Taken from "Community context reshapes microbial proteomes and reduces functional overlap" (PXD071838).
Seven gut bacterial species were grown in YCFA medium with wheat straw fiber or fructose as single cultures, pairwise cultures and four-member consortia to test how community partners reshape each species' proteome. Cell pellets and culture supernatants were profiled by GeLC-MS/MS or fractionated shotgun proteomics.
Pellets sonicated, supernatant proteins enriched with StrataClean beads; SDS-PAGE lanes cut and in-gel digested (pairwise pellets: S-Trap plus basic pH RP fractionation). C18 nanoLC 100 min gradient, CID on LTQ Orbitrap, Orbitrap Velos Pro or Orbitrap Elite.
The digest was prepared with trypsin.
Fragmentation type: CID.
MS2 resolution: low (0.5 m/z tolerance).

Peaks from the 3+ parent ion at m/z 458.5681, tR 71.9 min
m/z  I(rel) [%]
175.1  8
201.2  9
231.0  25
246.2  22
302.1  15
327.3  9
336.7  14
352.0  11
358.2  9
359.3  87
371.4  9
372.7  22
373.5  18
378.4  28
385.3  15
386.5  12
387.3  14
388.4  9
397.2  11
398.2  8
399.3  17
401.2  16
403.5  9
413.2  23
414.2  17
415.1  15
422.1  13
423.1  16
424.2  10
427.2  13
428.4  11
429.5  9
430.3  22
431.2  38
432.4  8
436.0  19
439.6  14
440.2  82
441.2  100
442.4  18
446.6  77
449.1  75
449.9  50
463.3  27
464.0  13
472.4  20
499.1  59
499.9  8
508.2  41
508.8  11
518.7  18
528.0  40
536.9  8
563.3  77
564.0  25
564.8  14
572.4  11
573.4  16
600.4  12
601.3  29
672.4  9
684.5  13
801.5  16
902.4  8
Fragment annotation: y1 = 175.1; y2 = 246.2; b3 = 302.1; b7^2 = 336.7; y6^2 = 352.0; y3 = 359.3; y7^2 = 387.3; b8^2 = 401.2; b4 = 431.2; y4 = 472.4; b10^2 = 508.2; y10-H2O^2 = 528.0; y10^2 = 536.9; y11^2 = 572.4; y5 = 573.4; b12^2 = 600.4; b6 = 601.3; b7 = 672.4; b8 = 801.5; b9 = 902.4
Likeliest peptide: DDAEGLAETILAR 99%
Calculated mass: 1372.6834 Da
Matched intensity: 29%
Backbone bonds with an ion: 10 of 12
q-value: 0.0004
Protein match: DNA-directed RNA polymerase subunit beta (rpoB, A0A1M5ZRY5)
Residues: 382-394
Organism: Butyrivibrio fibrisolvens